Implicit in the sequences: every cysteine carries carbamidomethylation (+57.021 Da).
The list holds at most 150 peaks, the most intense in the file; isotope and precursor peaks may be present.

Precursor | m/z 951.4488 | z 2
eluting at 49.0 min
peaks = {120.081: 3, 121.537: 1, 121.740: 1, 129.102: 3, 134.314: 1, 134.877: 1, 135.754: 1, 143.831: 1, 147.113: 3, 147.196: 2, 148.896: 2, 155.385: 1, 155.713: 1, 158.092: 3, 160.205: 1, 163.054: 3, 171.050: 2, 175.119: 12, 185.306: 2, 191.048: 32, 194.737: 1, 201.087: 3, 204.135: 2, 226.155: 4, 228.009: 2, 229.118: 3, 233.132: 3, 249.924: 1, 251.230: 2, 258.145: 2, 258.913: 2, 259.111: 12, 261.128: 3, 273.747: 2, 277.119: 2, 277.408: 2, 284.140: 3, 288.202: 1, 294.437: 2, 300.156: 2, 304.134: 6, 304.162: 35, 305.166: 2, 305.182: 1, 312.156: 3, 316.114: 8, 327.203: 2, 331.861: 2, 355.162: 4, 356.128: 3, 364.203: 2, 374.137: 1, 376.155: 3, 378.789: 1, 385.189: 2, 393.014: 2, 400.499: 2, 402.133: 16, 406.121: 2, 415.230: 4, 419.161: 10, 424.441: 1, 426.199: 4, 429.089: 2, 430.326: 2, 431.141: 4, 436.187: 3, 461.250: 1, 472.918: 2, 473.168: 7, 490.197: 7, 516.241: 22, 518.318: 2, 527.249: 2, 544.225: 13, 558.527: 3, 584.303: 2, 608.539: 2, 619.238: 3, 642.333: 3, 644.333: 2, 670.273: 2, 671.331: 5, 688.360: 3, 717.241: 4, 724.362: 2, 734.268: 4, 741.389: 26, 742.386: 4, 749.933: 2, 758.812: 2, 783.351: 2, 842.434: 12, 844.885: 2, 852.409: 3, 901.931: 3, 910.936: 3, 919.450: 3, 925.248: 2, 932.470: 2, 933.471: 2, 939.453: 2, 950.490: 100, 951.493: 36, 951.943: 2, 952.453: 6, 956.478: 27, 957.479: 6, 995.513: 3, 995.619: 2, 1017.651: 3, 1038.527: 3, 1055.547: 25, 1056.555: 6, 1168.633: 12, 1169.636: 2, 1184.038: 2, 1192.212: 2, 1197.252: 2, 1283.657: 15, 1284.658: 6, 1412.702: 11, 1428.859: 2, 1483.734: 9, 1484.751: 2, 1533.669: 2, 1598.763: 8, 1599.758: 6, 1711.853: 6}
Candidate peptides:
* [+43.0058]-M[+15.9949]LDAEDIVNTPKPDER	confident, 99%
Modified residues: carbamylation on the N-terminus and oxidation on M1
Theoretical neutral mass: 1900.8837 Da
Precursor error: -0.3 ppm
Bond coverage: 14 of 15
From protein: Alpha-actinin-2 (ACTN2, P35609)
Location: 228-243
Neutral mass: 1900.883 Da
Matched peaks:
175.12,y1
304.16,y2
516.24,y4
644.33,y5
741.39,y6
842.43,y7
956.48,y8
1055.55,y9
1168.63,y10
1283.66,y11
642.33,y11^2+
1412.70,y12
1711.85,y15
191.05,b1
304.13,b2
419.16,b3
490.20,b4
619.24,b5
734.27,b6
158.09,y1-NH3
724.36,y6-NH3
939.45,y8-NH3
1038.53,y9-NH3
355.16,b3-CH4SO
426.20,b4-CH4SO
670.27,b6-CH4SO
783.35,b7-CH4SO
163.05,a1
919.45,precursor-CH4SO^2+
201.09,internal-AE
226.16,internal-PK
229.12,internal-LD
300.16,internal-LDA
316.11,internal-DAE
327.20,internal-IVN
431.14,internal-DAED
305.17,y2 isotope
742.39,y6 isotope
957.48,y8 isotope
1056.56,y9 isotope
1169.64,y10 isotope
1284.66,y11 isotope

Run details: Sampled organism(s): Homo sapiens. Sample conditions: clinical group: histologically normal; time: adult; material: heart; extract: basic reversed-phase peptide fractionation; method: basic reversed-phase fractionation, LTQ Orbitrap Elite; fraction: 19. Digestion protease: trypsin. Tandem mass spectra were obtained by HCD.